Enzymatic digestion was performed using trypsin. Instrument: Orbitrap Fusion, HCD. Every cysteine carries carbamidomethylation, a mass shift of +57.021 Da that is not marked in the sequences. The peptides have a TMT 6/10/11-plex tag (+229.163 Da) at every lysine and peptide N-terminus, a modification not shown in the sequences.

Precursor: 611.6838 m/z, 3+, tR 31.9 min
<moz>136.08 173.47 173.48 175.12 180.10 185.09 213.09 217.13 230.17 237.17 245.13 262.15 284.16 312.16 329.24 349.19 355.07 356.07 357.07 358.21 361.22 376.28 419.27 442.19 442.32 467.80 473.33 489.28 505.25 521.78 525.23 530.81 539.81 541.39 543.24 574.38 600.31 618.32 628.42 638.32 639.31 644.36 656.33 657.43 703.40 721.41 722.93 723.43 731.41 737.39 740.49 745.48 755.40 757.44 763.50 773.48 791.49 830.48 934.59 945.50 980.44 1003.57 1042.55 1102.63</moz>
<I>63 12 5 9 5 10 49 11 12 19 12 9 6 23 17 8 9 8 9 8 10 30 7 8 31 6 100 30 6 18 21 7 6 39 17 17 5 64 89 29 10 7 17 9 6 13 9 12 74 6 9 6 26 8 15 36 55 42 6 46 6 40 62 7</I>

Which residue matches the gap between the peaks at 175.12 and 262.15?
For a gap of 87.03, the match is serine (S), with residue mass 87.03.

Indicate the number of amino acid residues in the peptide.
Length: 14 residues.

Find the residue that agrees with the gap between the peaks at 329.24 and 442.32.
The residue matching the gap of 113.08 is leucine or isoleucine (L/I), residue mass 113.08.

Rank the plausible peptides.
VIVSYPDVLEQVSR (99%)

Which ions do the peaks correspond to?
136.08 = immonium Y, 175.12 = y1, 185.09 = int PD-CO, 213.09 = int PD, 230.17 = intact tag, 245.13 = y2-NH3, 262.15 = y2, 312.16 = int PDV, 329.24 = b1, 361.22 = y3, 442.32 = b2, 489.28 = y4, 521.78 = y9 2+, 541.39 = b3, 600.31 = y5-H2O, 618.32 = y5, 628.42 = b4, 638.32 = y11-NH3 2+, 731.41 = y6, 773.48 = b5-H2O, 791.49 = b5, 830.48 = y7, 945.50 = y8, 1003.57 = b7, 1042.55 = y9, 1102.63 = b8

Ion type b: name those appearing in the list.
b1, b2, b3, b4, b5, b7 and b8.

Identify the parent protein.
Uridine 5'-monophosphate synthase (CHLRE_01g048950v5, A0A2K3E7W9), residues 72 to 85.

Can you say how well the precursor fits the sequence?
A theoretical m/z of 611.6822 puts the error at +2.7 ppm.